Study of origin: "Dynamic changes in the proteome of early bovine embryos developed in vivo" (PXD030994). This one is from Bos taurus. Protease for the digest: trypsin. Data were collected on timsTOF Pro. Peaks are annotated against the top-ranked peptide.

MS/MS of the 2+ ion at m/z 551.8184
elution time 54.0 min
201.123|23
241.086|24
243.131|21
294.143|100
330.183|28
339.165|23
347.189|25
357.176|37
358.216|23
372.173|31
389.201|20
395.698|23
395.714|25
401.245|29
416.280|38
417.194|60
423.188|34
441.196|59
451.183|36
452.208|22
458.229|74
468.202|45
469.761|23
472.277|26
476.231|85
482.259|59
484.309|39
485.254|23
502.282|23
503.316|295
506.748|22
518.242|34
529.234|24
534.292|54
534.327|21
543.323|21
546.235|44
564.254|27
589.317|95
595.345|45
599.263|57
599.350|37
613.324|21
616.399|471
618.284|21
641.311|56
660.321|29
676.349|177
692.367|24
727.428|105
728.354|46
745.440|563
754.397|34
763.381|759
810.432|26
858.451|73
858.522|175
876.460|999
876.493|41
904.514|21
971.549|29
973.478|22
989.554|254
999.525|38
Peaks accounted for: 201.123 [y2-NH3]; 243.131 [int LE]; 347.189 [y3]; 372.173 [int LEE]; 417.194 [int SSLE]; 458.229 [y4-H2O]; 476.231 [y4]; 589.317 [y5]; 676.349 [y6]; 763.381 [y7]; 858.451 [y8-H2O]; 876.460 [y8]; 971.549 [y9-H2O]; 989.554 [y9]
Best hit: LLLSSLEEAK
Estimated confidence: 0.99
Molecular formula: C49H87N11O17 | Precursor mass error: -5.3 ppm | Matched intensity: 46% | Cleavages seen: 7 of 9 | Observed mass: 1101.622 Da | Order not fixed by the main ion series: E8-K10